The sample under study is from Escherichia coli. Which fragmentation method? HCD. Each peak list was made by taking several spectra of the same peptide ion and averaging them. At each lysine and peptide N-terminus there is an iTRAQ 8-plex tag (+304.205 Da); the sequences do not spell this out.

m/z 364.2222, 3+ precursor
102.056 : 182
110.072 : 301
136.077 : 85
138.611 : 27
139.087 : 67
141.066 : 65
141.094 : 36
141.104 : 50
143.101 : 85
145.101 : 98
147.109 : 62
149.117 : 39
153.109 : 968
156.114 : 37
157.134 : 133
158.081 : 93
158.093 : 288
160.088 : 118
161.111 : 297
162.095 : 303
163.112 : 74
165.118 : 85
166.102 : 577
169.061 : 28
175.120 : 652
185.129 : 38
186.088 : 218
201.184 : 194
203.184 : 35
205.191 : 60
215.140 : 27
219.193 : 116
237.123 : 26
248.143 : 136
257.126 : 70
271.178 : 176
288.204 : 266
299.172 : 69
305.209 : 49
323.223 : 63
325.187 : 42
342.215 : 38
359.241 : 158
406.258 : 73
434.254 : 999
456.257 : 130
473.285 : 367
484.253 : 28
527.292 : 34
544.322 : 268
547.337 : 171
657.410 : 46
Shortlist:
* ELANAIR [confident]
Modifications: only the fixed ones
Protein's organism: Escherichia coli
Ion assignments: {"175.120": "y1", "288.204": "y2", "359.241": "y3", "473.285": "y4", "544.322": "y5", "657.410": "y6", "434.254": "b1", "547.337": "b2", "158.093": "y1-NH3", "271.178": "y2-NH3", "342.215": "y3-NH3", "456.257": "y4-NH3", "527.292": "y5-NH3", "406.258": "a1", "157.134": "internal LA-CO", "185.129": "internal LA", "186.088": "internal AN", "257.126": "internal ANA", "299.172": "internal LAN", "102.056": "Imm-E", "305.209": "cleaved tag"}